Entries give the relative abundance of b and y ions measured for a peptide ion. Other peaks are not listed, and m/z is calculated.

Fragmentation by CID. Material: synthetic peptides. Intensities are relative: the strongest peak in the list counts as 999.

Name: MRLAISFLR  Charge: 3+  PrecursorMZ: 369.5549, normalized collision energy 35
144.578 3 b2 2+
144.605 3 y2 2+
175.119 58 y1
201.120 18 b3 2+
218.139 131 y3 2+
236.639 77 b4 2+
261.655 728 y4 2+
288.149 268 b2
288.203 268 y2
293.181 549 b5 2+
318.197 136 y5 2+
336.697 340 b6 2+
353.716 61 y6 2+
401.233 65 b3
410.231 107 b7 2+
410.258 107 y7 2+
435.271 420 y3
466.773 23 b8 2+
472.270 451 b4
488.309 55 y8 2+
522.303 999 y4
585.354 428 b5
635.388 33 y5
672.386 55 b6
706.425 8 y6
819.455 7 b7
819.509 7 y7

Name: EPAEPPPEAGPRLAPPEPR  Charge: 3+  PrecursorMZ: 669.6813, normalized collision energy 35
201.111 41 y3 2+
227.103 3 b2
249.637 1 y4 2+
272.172 20 y2
298.140 11 b3
298.164 11 y5 2+
390.224 1 y7 2+
401.214 1 y3
427.182 16 b4
468.275 2 y8 2+
498.267 3 y4
516.801 2 y9 2+
524.235 5 b5
545.312 13 y10 2+
580.830 23 y11 2+
595.320 16 y5
621.288 2 b6
645.352 2 y12 2+
693.878 15 y13 2+
718.341 1 b7
742.404 62 y14 2+
755.388 1 b15 2+
779.441 2 y7
790.931 999 y15 2+
847.383 9 b8
855.452 9 y16 2+
868.436 24 b17 2+
890.971 20 y17 2+
916.963 4 b18 2+
918.420 1 b9
935.542 1 y8
939.497 1 y18 2+
975.442 1 b10
1032.595 1 y9
1072.495 1 b11
1089.616 1 y10
1289.696 1 y12
1412.717 1 b14

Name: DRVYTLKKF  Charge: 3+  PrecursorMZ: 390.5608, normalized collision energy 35
166.086 250 y1
186.106 3 b3 2+
211.642 25 y3 2+
268.184 193 y4 2+
272.135 132 b2
294.181 256 y2
318.161 124 b5 2+
318.708 282 y5 2+
371.204 649 b3
400.239 44 y6 2+
422.276 482 y3
438.751 35 b7 2+
449.773 78 y7 2+
502.798 999 b8 2+
527.824 19 y8 2+
534.267 479 b4
535.360 527 y4
635.315 318 b5
636.408 310 y5
748.399 196 b6
799.471 8 y6
876.494 267 b7
898.540 1 y7

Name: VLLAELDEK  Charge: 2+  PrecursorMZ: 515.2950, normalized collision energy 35
213.160 275 b2
276.155 35 y2
326.244 99 b3
352.677 1 y6 2+
391.182 49 y3
397.281 60 b4
409.219 88 y7 2+
465.761 9 y8 2+
504.266 36 y4
526.324 17 b5
633.309 129 y5
639.408 44 b6
704.346 300 y6
754.435 50 b7
817.430 999 y7
883.477 22 b8
930.514 40 y8

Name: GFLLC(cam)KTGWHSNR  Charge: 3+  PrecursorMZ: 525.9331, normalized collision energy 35
175.119 20 y1
205.097 124 b2
257.130 68 y4 2+
289.162 28 y2
318.181 192 b3
350.170 19 y5 2+
360.199 2 b6 2+
376.194 123 y3
378.680 24 y6 2+
429.204 53 y7 2+
431.265 33 b4
439.234 7 b8 2+
493.252 95 y8 2+
513.253 153 y4
532.273 5 b9 2+
573.267 463 y9 2+
591.296 20 b5
600.803 74 b10 2+
629.809 999 y10 2+
644.319 22 b11 2+
686.351 708 y11 2+
699.332 11 y5
701.340 25 b12 2+
719.391 6 b6
756.354 24 y6
759.885 2 y12 2+
820.439 15 b7
857.401 33 y7
877.460 16 b8
985.496 8 y8
1063.539 16 b9
1145.527 1 y9

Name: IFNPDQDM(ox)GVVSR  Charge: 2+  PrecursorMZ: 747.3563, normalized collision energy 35
261.160 72 b2
262.151 122 y2
361.219 134 y3
375.203 150 b3
390.189 2 y7 2+
454.219 10 y8 2+
460.288 19 y4
472.255 13 b4
511.732 17 y9 2+
517.309 65 y5
560.259 593 y10 2+
587.282 32 b5
617.280 999 y11 2+
664.345 87 y6
690.814 119 y12 2+
715.341 160 b6
779.372 90 y7
830.368 36 b7
907.430 97 y8
977.403 29 b8
1022.457 46 y9
1034.425 9 b9
1119.510 905 y10
1133.493 103 b10
1232.562 111 b11
1233.553 187 y11
1319.594 23 b12
1380.621 2 y12

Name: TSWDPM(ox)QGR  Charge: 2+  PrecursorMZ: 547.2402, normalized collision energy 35
175.119 7 y1
189.087 48 b2
232.140 27 y2
254.121 1 y4 2+
302.647 123 y5 2+
360.161 27 y6 2+
360.199 27 y3
375.166 34 b3
453.200 999 y7 2+
490.193 308 b4
496.716 67 y8 2+
507.234 19 y4
587.246 11 b5
604.287 571 y5
719.314 395 y6
734.281 18 b6
862.340 21 b7
905.393 205 y7
919.361 8 b8
992.425 3 y8